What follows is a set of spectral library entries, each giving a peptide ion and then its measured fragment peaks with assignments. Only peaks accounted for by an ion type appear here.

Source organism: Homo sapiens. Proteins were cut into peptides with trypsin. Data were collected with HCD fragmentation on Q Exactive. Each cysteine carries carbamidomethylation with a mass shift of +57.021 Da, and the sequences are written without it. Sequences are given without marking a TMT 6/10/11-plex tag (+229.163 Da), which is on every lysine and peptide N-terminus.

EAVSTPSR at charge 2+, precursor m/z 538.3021
{157.097, 0.06} = internal PS-CO
{158.092, 0.19} = y1-NH3
{175.119, 0.84} = y1
{185.092, 0.07} = internal PS
{230.170, 0.94} = cleaved tag
{245.124, 0.14} = y2-NH3
{331.218, 0.29} = a1
{342.177, 0.79} = y3-NH3
{359.214, 0.49} = b1
{402.255, 0.06} = a2
{430.250, 0.74} = b2
{529.291, 0.19} = precursor-H2O++
{529.320, 0.33} = b3
{547.284, 0.22} = y5
{598.339, 0.27} = b4-H2O
{616.350, 0.50} = b4
{646.351, 0.15} = y6
{689.405, 0.24} = a5
{699.386, 0.38} = b5-H2O
{717.392, 1.00} = b5
Match probability: 0.99

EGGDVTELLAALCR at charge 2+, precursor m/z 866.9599
{175.119, 0.40} = y1
{201.124, 0.04} = internal VT
{230.171, 1.00} = cleaved tag
{231.098, 0.04} = internal TE
{318.125, 0.26} = y2-NH3
{331.218, 0.31} = a1
{335.150, 0.07} = y2
{359.213, 0.43} = b1
{416.233, 0.06} = b2
{431.207, 0.14} = y3-NH3
{519.272, 0.14} = y4
{588.284, 0.91} = b4
{590.311, 0.21} = y5
{687.351, 0.26} = b5
{703.392, 0.07} = y6
{770.391, 0.15} = b6-H2O
{788.400, 0.15} = b6
{816.478, 0.41} = y7
{857.956, 0.16} = precursor-H2O++
{889.446, 0.06} = a7
{899.431, 0.06} = b7-H2O
{917.443, 0.94} = b7
{945.517, 0.06} = y8
{1002.532, 0.05} = a8
{1030.529, 0.53} = b8
{1046.569, 0.20} = y9
{1143.606, 0.32} = b9
{1145.637, 0.63} = y10
{1214.647, 0.24} = b10
{1285.677, 0.16} = b11
{1317.697, 0.06} = y12
{1374.704, 0.54} = y13
Match probability: 0.99

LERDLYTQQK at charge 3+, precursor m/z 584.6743
{136.076, 0.36} = Imm-Y
{230.170, 1.00} = cleaved tag
{314.702, 0.03} = b3++
{343.253, 0.04} = b1
{372.215, 0.26} = b4++
{376.275, 0.54} = y1
{428.757, 0.03} = b5++
{472.297, 0.06} = b2
{487.307, 0.08} = y2-NH3
{504.334, 0.18} = y2
{510.288, 0.06} = b6++
{560.813, 0.03} = b7++
{578.999, 0.09} = precursor-NH3+++
{615.367, 0.10} = y3-NH3
{624.848, 0.03} = b8++
{632.394, 0.10} = y3
{688.870, 0.03} = b9++
{726.399, 0.37} = b4-NH3
{733.440, 0.17} = y4
{839.482, 0.26} = b5-NH3
{991.584, 0.03} = y6-H2O
{1002.549, 0.07} = b6-NH3
Match probability: 0.99

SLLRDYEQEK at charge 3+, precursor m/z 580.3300
{136.076, 0.20} = Imm-Y
{230.170, 1.00} = cleaved tag
{317.202, 0.04} = b1
{350.239, 0.03} = b4++
{359.246, 0.08} = y1-NH3
{376.276, 0.68} = y1
{402.292, 0.04} = a2
{407.752, 0.12} = b5++
{430.287, 0.19} = b2
{487.309, 0.13} = y2-H2O
{489.287, 0.04} = b6++
{505.318, 0.13} = y2
{543.370, 0.11} = b3
{553.805, 0.09} = b7++
{615.367, 0.04} = y3-H2O
{616.351, 0.04} = y3-NH3
{633.376, 0.16} = y3
{682.450, 0.06} = b4-NH3
{744.410, 0.04} = y4-H2O
{745.393, 0.21} = y4-NH3
{797.473, 0.31} = b5-NH3
{925.485, 0.09} = y5
{960.533, 0.04} = b6-NH3
{1089.582, 0.04} = b7-NH3
Match probability: 0.99

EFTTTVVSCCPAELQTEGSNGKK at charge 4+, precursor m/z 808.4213
{133.043, 0.27} = Imm-C(cam)
{141.102, 0.06} = internal PA-CO
{169.097, 0.22} = internal PA
{187.108, 0.08} = internal VS
{230.170, 0.47} = cleaved tag
{248.070, 0.13} = internal SC
{298.140, 0.43} = internal PAE
{321.069, 0.07} = internal CC
{329.128, 0.22} = internal CPA
{359.212, 0.14} = b1
{376.275, 0.25} = y1
{395.781, 0.05} = y3++
{408.102, 0.09} = internal SCC
{411.223, 0.13} = internal PAEL
{458.171, 0.07} = internal CPAE
{506.279, 0.24} = b2
{524.828, 0.36} = y6++
{589.351, 0.20} = y7++
{607.330, 0.28} = b3
{639.874, 0.52} = y8++
{690.366, 0.17} = b4-H2O
{694.899, 0.15} = y9-H2O++
{695.391, 0.12} = y9-NH3++
{703.903, 0.51} = y9++
{708.375, 0.29} = b4
{760.445, 0.56} = y10++
{791.413, 0.71} = b5-H2O
{815.960, 0.05} = y11-H2O++
{824.965, 0.27} = y11++
{860.485, 0.15} = y12++
{880.501, 0.06} = a6
{890.482, 0.39} = b6-H2O
{900.005, 0.15} = y13-H2O++
{908.493, 1.00} = b6
{909.011, 0.77} = y13++
{989.028, 0.06} = y14++
{1007.561, 0.38} = b7
{1048.649, 0.18} = y6
{1076.578, 0.14} = b8-H2O
{1094.596, 0.13} = b8
{1112.554, 0.07} = y16++
{1177.691, 0.12} = y7
{1278.742, 0.27} = y8
{1406.793, 0.06} = y9
Match probability: 0.99

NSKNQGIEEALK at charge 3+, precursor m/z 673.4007
{230.170, 1.00} = cleaved tag
{344.213, 0.17} = b1
{376.276, 0.73} = y1
{394.755, 0.13} = b3++
{431.246, 0.08} = b2
{451.776, 0.11} = b4++
{489.359, 0.27} = y2
{515.806, 0.20} = b5++
{544.316, 0.55} = b6++
{560.398, 0.35} = y3
{600.858, 0.30} = b7++
{656.867, 0.04} = b8-NH3++
{665.381, 0.26} = b8++
{667.396, 0.15} = precursor-H2O+++
{667.726, 0.25} = precursor-NH3+++
{689.440, 0.23} = y4
{721.391, 0.04} = b9-NH3++
{729.901, 0.47} = b9++
{756.910, 0.08} = b10-NH3++
{765.420, 0.21} = b10++
{818.482, 0.31} = y5
{821.963, 0.09} = b11++
{837.994, 0.04} = y11++
{902.552, 0.09} = b4
{988.591, 0.20} = y7
{1087.636, 0.03} = b6
{1230.694, 0.04} = y9
Match probability: 0.99